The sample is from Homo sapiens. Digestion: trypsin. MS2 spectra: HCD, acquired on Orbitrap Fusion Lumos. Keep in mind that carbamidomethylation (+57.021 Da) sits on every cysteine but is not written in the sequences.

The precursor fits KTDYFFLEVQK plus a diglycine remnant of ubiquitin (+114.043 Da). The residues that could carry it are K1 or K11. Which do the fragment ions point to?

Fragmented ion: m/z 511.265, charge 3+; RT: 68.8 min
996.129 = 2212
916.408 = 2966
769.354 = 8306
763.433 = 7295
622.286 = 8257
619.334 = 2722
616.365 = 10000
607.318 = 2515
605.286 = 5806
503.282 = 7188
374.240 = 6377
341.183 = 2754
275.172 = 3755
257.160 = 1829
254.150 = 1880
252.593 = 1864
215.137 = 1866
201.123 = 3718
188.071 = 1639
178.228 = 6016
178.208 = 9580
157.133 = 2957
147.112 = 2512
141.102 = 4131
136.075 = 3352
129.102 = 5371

The fragment evidence, y5+ at 616.365, b4+ at 622.286 and b5+ at 769.354, agrees with K1 but not with K11. Modification site K1, peptide K[+114.0429]TDYFFLEVQK.

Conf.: confident
Identified fragments: 129.102 y1-H2O+ | 136.075 imm(Y) | 147.112 y1+ | 257.160 y2-H2O+ | 275.172 y2+ | 374.240 y3+ | 503.282 y4+ | 616.365 y5+ | 622.286 b4+ | 763.433 y6+ | 769.354 b5+ | 916.408 b6+